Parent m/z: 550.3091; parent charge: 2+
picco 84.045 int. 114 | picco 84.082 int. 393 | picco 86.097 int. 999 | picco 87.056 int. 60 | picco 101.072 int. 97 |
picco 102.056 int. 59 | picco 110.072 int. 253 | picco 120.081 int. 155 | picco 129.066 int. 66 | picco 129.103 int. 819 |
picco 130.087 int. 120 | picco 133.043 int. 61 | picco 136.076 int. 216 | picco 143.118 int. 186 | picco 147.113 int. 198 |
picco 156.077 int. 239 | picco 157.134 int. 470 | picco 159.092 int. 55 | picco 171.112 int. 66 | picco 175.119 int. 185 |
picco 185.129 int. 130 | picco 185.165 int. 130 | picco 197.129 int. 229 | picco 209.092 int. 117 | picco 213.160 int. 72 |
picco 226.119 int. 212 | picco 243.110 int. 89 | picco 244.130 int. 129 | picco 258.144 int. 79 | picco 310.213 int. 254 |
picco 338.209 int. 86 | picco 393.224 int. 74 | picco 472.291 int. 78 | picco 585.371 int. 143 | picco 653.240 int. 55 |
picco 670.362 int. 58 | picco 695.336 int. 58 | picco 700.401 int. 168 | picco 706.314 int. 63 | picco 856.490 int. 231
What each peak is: 175.119 = y1; 472.291 = y4; 585.371 = y5; 700.401 = y6; 856.490 = y8; 244.130 = b2; 226.119 = b2-18; 84.082 = Imm-K-17; 86.097 = Imm-L/I
Interpretation: DKGVDLSPLR
Est. probability: 99%
Modified residues: none
Formula: C47H82N14O16
Precursor error: +0.3 ppm
Intensity explained: 35%
Bonds covered: 5 of 9
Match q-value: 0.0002
Protein match: Fimbrin (RRG08_033962, A0AAE0YRL4)
Protein positions: 310-319
Measured neutral mass: 1098.604 Da

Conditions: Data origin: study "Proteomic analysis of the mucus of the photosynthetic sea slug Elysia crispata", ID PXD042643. Sample from Elysia crispata. The digesting enzyme was trypsin. The fragmentation method was HCD, and the measurements were made on Q Exactive.